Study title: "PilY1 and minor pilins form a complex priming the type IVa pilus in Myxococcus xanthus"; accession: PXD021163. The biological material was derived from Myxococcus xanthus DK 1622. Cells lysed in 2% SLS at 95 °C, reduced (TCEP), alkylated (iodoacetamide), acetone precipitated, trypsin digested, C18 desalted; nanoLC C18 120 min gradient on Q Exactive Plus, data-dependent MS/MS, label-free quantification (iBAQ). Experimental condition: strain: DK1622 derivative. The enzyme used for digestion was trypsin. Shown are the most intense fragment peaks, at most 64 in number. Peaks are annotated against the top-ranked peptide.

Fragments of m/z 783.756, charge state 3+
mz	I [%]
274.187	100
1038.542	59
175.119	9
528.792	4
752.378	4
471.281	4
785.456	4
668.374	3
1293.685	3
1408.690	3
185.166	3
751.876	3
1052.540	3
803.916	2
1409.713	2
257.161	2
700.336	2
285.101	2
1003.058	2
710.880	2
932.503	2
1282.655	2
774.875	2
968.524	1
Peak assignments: 175.119 = y1, 274.187 = y2, 785.456 = y7, 471.281 = y8++, 528.792 = y9++, 1293.685 = b12, 1408.690 = b13, 1038.542 = b19++, 257.161 = y2-NH3, 710.880 = y13-H2O++, 185.166 = a2
Interpretation: VLQEGEVRPVGEDRPVTVDVR
How sure: 45%
Also possible: VIQEGEVRPVGEDRPVTVDVR, probability 45%
The sequence fits with Ile and with Leu.
Measured neutral mass: 2348.246 Da